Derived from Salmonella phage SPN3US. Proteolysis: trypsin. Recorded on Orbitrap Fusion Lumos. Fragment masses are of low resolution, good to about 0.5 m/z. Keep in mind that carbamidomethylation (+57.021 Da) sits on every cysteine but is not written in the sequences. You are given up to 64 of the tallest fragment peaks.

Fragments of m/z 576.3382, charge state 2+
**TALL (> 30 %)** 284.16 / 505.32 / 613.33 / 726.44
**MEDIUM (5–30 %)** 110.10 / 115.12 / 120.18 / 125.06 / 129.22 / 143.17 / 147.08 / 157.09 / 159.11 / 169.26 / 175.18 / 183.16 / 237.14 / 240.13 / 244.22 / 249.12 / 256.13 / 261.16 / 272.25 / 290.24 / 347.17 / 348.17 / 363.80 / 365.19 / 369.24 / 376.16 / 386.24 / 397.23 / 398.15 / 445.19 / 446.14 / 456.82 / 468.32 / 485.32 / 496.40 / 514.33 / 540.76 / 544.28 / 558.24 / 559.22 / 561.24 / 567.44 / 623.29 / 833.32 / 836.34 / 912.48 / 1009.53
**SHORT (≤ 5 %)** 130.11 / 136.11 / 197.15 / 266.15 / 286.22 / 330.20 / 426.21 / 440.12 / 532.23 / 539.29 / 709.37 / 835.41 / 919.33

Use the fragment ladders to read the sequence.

A precursor at m/z 576.3382 with charge 2+ means a neutral mass of 1150.662 Da.

Reading from the C-terminal end, the y series starts at water plus a proton (19.018):
y1 175.18: +156.16 = R
y3 386.24: +211.06 = possibly N + P (order not shown)
y4 514.33: +128.09 = K/Q
y5 613.33: +99.00 = V
y6 726.44: +113.11 = L/I
y7 912.48: +186.04 = W
y8 1009.53: +97.05 = P
Last y -> MH+ (whole peptide): 142.14 = tentatively A + A

Reading the b ions from the N-terminus, with a proton (1.007) as the start:
b2 143.17: +142.16 = tentatively A + A
b3 240.13: +96.96 = P
b4 426.21: +186.08 = W
b5 539.29: +113.08 = L/I

That gives [142.16 Da]PWLV(K/Q)[211.06 Da]R; these steps do not settle the rest. L stands for leucine or isoleucine, which have the same mass.

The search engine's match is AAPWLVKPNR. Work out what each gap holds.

Gap 142.16 -> AA (142.074)
Gap 211.06 -> PN (211.096)
Its calculated mass is 1150.661 Da, and the precursor gives 1150.662.

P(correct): 0.99
Fragment ions: y1 175.18, y3 386.24, y4 514.33, y5 613.33, y6 726.44, y6^2+ 363.80, y7 912.48, y7^2+ 456.82, y8 1009.53, y8^2+ 505.32, y9^2+ 540.76, b2 143.17, b3 240.13, b4 426.21, b5 539.29, y1-18 157.09, y3-17 369.24, y6-17 709.37, b2-18 125.06, a2 115.12, parent-18^2+ 567.44, imm(W) 159.11